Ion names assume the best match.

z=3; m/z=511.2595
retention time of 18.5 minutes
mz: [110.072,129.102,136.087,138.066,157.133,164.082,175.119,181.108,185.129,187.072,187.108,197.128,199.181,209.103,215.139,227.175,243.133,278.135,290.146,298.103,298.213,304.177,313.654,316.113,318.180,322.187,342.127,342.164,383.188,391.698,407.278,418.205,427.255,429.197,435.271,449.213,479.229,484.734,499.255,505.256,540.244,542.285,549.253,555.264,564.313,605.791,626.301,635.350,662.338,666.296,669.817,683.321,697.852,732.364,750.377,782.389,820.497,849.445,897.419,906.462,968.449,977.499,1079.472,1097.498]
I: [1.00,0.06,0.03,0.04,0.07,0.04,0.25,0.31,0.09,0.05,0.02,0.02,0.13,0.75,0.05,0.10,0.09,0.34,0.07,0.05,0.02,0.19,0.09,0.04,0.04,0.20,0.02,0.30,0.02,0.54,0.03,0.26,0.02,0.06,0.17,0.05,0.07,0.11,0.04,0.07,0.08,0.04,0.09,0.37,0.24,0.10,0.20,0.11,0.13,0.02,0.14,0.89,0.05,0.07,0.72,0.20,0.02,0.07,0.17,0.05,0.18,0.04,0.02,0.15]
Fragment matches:
110.072  Imm-H
157.133  int AL-CO
175.119  y1
181.108  a2
185.129  int AL
187.072  int AD
199.181  int LL-CO
209.103  b2
215.139  int LE-CO
227.175  int LL
243.133  int LE
278.135  y4²⁺
290.146  y2
298.103  int EAD-H2O
298.213  int ALL
304.177  b3-H2O
313.654  y5²⁺
316.113  int EAD
318.180  b6²⁺
322.187  b3
342.164  y6²⁺
383.188  y7-NH3²⁺
391.698  y7²⁺
407.278  a4
418.205  y3
427.255  int ALLE
429.197  int LEAD
435.271  b4
449.213  y8²⁺
484.734  y9²⁺
505.256  parent-H2O³⁺
540.244  y10-H2O²⁺
549.253  y10²⁺
555.264  y4
564.313  b5
605.791  y11²⁺
626.301  y5
635.350  b6
662.338  y12²⁺
666.296  y6-NH3
683.321  y6
697.852  y13²⁺
732.364  b7-H2O
750.377  b7
782.389  y7
849.445  b8
897.419  y8
906.462  b9
968.449  y9
977.499  b10
1097.498  y10
Best hit: HALLEADVGAHQDR - very high
Modifications: none
Elemental formula: C64H102N22O22
Precursor error: +1.8 ppm
Intensity explained: 94%
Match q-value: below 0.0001
Taxon: Nezara viridula
Measured neutral mass: 1530.757 Da

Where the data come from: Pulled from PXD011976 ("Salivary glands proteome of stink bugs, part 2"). Organism(s): Nezara viridula. The sample: material: salivary glands; sex and stage: mature female; extract: soluble protein extract, trypsin digest. Protease: trypsin. MS/MS acquired on Q Exactive Plus.